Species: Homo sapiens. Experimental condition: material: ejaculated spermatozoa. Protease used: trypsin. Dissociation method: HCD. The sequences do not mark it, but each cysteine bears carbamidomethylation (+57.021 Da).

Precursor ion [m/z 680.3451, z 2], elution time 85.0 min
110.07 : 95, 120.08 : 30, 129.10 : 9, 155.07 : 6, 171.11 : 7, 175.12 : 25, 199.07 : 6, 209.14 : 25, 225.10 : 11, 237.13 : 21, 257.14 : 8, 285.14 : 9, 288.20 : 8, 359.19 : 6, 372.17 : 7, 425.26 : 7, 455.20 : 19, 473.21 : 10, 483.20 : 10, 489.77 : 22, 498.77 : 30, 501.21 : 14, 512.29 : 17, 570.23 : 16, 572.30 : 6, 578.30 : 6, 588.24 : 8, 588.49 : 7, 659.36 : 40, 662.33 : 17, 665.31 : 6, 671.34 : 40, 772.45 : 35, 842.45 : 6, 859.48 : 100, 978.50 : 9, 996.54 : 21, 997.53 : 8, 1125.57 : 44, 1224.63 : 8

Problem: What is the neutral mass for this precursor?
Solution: In daltons, 1358.676, from (m/z − 1.00728) × 2.

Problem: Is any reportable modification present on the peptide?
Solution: Modifications to report: none.

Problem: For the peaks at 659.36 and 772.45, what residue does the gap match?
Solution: Subtraction gives 113.09, which matches the residue mass of leucine or isoleucine (L/I) (113.08).

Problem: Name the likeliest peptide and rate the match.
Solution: {"ESFHSIFSHLR": 0.99}

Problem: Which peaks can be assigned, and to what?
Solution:
110.07: H immonium
120.08: F immonium
175.12: y1+
199.07: b2-H2O+
225.10: int(HS)
257.14: int(FH-CO)
285.14: int(FH)
288.20: y2+
372.17: int(SFH)
425.26: y3+
473.21: a4+
483.20: b4-H2O+
489.77: y8-H2O++
498.77: y8++
501.21: b4+
512.29: y4+
570.23: b5-H2O+
572.30: y9++
588.24: b5+
659.36: y5+
671.34: parent-H2O++
772.45: y6+
842.45: y7-NH3+
859.48: y7+
996.54: y8+

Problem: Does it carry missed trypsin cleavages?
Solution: No site was missed.

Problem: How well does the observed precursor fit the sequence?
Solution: The calculated value is m/z 680.3438, and the resulting error is +1.8 ppm.

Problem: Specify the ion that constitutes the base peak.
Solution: At m/z 859.48 the ion is y7+, which denotes the last 7 residues (SIFSHLR), charge 1+.